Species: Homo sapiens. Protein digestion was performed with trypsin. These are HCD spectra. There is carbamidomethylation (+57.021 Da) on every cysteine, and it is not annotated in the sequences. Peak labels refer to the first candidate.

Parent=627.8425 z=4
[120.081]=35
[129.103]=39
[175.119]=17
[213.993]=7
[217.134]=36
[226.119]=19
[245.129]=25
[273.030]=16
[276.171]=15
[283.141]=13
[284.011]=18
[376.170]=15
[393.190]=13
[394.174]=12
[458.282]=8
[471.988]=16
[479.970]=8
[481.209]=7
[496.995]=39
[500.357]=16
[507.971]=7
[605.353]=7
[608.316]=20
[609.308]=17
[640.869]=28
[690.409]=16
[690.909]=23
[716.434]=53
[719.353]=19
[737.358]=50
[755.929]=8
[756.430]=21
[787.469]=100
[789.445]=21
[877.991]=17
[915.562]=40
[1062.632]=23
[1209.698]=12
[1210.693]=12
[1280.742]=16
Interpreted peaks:
* 175.119 = y1
* 500.357 = y4
* 716.434 = y6
* 787.469 = y7
* 915.562 = y8
* 458.282 = y8^2+
* 1062.632 = y9
* 1209.698 = y10
* 605.353 = y10^2+
* 1280.742 = y11
* 640.869 = y11^2+
* 690.409 = y12^2+
* 755.929 = y13^2+
* 877.991 = y15^2+
* 283.141 = b3
* 393.190 = b4-H2O
* 394.174 = b4-NH3
* 481.209 = b5-NH3
* 608.316 = b6-H2O
* 609.308 = b6-NH3
* 737.358 = b7-NH3
* 217.134 = int. PF-CO
* 226.119 = int. PQ
* 245.129 = int. PF
* 276.171 = int. FK
* 376.170 = int. PFM
* 120.081 = imm F
* 690.909 = y12^2+ M+1
* 1210.693 = y10 M+1
Call: QGPQSKQPFMVAFFKASEVLLR (near certain)
Modified residues: none
Molecular formula: C116H182N30O30S
Calculated mass: 2507.3359 Da
Error: +2.0 ppm
Bonds covered: 12 of 21
Precursor neutral mass: 2507.341 Da